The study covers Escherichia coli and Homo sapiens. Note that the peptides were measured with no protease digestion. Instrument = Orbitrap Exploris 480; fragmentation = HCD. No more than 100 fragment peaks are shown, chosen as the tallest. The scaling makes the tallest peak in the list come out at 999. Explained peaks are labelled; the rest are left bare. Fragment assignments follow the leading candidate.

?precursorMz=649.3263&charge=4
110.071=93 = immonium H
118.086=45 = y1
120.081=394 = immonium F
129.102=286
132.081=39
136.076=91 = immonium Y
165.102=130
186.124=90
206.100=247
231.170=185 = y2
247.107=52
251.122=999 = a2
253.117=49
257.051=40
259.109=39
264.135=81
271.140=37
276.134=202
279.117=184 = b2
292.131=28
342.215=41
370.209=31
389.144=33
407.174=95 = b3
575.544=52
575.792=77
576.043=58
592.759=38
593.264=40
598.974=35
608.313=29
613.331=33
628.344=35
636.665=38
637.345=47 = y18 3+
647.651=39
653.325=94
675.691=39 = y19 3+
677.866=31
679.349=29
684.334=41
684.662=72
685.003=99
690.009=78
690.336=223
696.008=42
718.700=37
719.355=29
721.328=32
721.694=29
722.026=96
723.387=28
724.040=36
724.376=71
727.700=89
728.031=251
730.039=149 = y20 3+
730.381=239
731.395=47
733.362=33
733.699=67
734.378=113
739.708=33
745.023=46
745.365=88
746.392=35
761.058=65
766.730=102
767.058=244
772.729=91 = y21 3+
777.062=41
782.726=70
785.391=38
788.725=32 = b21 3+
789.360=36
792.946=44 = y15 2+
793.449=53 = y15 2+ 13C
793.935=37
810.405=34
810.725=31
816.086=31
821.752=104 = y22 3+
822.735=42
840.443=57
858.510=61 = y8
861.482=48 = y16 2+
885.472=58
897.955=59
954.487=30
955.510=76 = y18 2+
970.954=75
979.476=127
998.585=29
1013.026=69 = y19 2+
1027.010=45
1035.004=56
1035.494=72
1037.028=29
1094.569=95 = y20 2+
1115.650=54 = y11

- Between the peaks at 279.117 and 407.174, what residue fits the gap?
  Between the peaks lies a gap of 128.057, matching glutamine (Q), for which the residue mass is 128.059.

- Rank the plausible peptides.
  MFQYDSTHGKFHGTVKAENGKLV
Posterior probability: 99%
Other candidates: n/a